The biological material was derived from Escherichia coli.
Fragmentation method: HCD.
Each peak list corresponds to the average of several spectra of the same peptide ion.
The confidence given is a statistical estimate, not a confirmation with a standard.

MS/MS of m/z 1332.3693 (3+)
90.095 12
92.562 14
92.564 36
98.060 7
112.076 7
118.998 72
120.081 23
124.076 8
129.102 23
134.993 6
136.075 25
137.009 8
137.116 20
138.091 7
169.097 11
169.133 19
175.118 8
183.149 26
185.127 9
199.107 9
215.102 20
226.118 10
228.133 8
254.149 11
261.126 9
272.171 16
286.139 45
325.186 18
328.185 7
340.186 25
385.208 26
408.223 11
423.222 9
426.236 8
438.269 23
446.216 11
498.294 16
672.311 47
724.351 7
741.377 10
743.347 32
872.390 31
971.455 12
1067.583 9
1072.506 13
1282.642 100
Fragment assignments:
| m/z | ion |
|---|---|
| 175.118 | y(1) +R |
| 272.171 | y(2) +P |
| 446.216 | y(4) +AC |
| 672.311 | y(6) +PE |
| 743.347 | y(7) +A |
| 872.390 | y(8) +E |
| 971.455 | y(9) +V |
| 1072.506 | y(10) +T |
| 1282.642 | y(12) +PI |
| 215.102 | b(2) +DV |
| 286.139 | b(3) +A |
| 385.208 | b(4) +V |
| 498.294 | b(5) +L |
| 741.377 | b(7) +N[Deamidated]Q |
| 724.351 | b(7)-NH3 |
| 169.097 | AP internal |
| 228.133 | VGA internal |
| 254.149 | PVG internal |
| 325.186 | PVGA internal |
| 328.185 | VLN[Deamidated] internal |
| 340.186 | PEI internal |
| 426.236 | PVGAT internal |
Peptide: DVAVLN[Deamidated]QLPLVEPEIVPVGATIDDTLPITVEAPEACPR
Estimated confidence: strong, 90%
Molecular formula: C178H292N42O59S | Theoretical neutral mass: 3994.0861 Da | Matched intensity: 54% | Order not fixed by the main ion series: D1-V2, N6-Q7, L8-L26, P27-I28, P33-E34, A35-C36